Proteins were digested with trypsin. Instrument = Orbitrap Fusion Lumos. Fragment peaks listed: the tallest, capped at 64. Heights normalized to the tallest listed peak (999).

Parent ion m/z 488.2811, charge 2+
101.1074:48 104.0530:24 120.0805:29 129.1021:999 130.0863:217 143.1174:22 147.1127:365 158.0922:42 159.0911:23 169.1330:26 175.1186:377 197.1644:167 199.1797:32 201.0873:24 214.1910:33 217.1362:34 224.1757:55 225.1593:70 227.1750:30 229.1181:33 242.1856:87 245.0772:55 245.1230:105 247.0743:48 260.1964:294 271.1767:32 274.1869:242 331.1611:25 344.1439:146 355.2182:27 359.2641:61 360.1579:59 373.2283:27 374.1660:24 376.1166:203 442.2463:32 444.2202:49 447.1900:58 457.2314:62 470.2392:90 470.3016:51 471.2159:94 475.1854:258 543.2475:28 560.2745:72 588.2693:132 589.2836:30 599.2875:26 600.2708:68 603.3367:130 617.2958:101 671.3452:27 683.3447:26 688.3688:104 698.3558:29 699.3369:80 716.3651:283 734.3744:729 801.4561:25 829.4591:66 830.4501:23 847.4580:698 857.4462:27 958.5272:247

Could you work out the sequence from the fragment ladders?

The precursor ion at m/z 488.2811 carries charge 2+, so its neutral mass is 974.548 Da.

y series, read from the C-terminus, beginning at water plus a proton (19.018):
y1 147.1127: +128.0949 = K
y2 260.1964: +113.0837 = L/I
y3 359.2641: +99.0677 = V
y5 603.3367: +244.0726 = maybe D + E, or M(+15.99) + P; order not shown
y6 734.3744: +131.0377 = M
y7 847.4580: +113.0836 = L/I
How far from the last y ion to MH+? 128.10 = K

Here is the b series, read from the N-terminus and starting from a proton (1.007):
b2 242.1856: +241.1783 = maybe K + L/I; order not shown
b3 373.2283: +131.0427 = M
b5 617.2958: +244.0675 = maybe D + E; order not shown
b6 716.3651: +99.0693 = V
Between the last b ion and the whole peptide (MH+ - H2O): 241.18 = maybe K + L/I; order not shown

Sequence with mass gaps: KLM{244.0675}VLK. Any L could be I.

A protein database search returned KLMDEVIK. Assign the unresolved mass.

244.0675 Da is DE, whose residues add up to 244.070.
Whole peptide: calculated 974.547 Da, measured 974.548.

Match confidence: high
Matched peaks: 147.11 y1; 260.20 y2; 359.26 y3; 603.34 y5; 734.37 y6; 847.46 y7; 242.19 b2; 373.23 b3; 617.30 b5; 716.37 b6; 129.10 y1-H2O; 130.09 y1-NH3; 470.30 y4-H2O; 224.18 b2-H2O; 225.16 b2-NH3; 355.22 b3-H2O; 470.24 b4-H2O; 599.29 b5-H2O; 600.27 b5-NH3; 698.36 b6-H2O; 699.34 b6-NH3; 101.11 a1; 214.19 a2; 688.37 a6; 229.12 internal EV; 245.08 internal DE; 247.07 internal MD; 344.14 internal DEV; 360.16 internal LMD; 376.12 internal MDE; 457.23 internal DEVI; 475.19 internal MDEV; 104.05 imm(M)